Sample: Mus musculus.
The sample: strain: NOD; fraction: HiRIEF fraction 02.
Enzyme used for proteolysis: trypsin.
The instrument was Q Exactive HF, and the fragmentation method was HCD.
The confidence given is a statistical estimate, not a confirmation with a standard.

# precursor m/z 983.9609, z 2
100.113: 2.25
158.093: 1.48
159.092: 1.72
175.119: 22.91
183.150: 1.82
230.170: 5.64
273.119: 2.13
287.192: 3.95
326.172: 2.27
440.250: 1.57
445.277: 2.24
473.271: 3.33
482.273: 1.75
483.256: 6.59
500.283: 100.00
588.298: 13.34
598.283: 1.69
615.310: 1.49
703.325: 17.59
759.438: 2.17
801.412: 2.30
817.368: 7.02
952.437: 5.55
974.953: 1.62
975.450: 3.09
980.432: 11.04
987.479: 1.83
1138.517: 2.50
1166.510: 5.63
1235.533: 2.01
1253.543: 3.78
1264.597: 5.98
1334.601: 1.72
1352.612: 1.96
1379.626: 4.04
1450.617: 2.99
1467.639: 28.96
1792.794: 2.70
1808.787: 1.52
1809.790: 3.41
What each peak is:
175.119 y1
500.283 y4
615.310 y5
801.412 y7
1264.597 y10
1379.626 y11
287.192 b1
473.271 b2
588.298 b3
703.325 b4
817.368 b5
980.432 b6
1166.510 b7
1253.543 b8
1352.612 b9
1467.639 b10
1792.794 b13
158.093 y1-NH3
273.119 y2-NH3
482.273 y4-H2O
483.256 y4-NH3
598.283 y5-NH3
1235.533 b8-H2O
1334.601 b9-H2O
1450.617 b10-NH3
445.277 a2
952.437 a6
1138.517 a7
974.953 precursor-H2O^2
975.450 precursor-NH3^2
326.172 internal-DPL
159.092 Imm-W
230.170 whole tag
First choice: (+229.16)-GWDDNYWSVDPLDR (confidence 99%)
Monoisotopic mass: 1965.9060 Da | Precursor mass error: +0.6 ppm | Intensity explained: 95% | Bonds covered: 11 of 13 | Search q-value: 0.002 | Order not fixed by the main ion series: P11-D13